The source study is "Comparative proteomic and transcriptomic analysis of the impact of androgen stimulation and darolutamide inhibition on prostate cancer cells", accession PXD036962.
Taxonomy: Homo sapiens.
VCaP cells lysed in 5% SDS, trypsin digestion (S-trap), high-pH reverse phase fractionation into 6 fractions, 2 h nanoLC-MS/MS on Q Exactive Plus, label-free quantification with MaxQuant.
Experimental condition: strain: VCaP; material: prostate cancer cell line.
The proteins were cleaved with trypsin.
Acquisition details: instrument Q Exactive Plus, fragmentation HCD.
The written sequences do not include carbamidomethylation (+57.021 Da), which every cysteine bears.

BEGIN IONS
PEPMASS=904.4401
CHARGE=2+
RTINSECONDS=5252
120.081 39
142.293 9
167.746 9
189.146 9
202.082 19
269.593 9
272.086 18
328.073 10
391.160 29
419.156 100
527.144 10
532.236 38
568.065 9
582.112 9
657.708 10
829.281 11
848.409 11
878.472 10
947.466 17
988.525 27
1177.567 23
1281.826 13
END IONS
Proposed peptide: (fo)-GADFLVTEVENGGSLGSK
Probability: 0.40
Other contenders: other [0.60]
Annotation:
* 120.081 = F immonium
* 202.082 = int GGS
* 272.086 = b3+
* 391.160 = a4+
* 419.156 = b4+
* 532.236 = b5+
* 848.409 = y9+
* 947.466 = y10+
* 1177.567 = y12+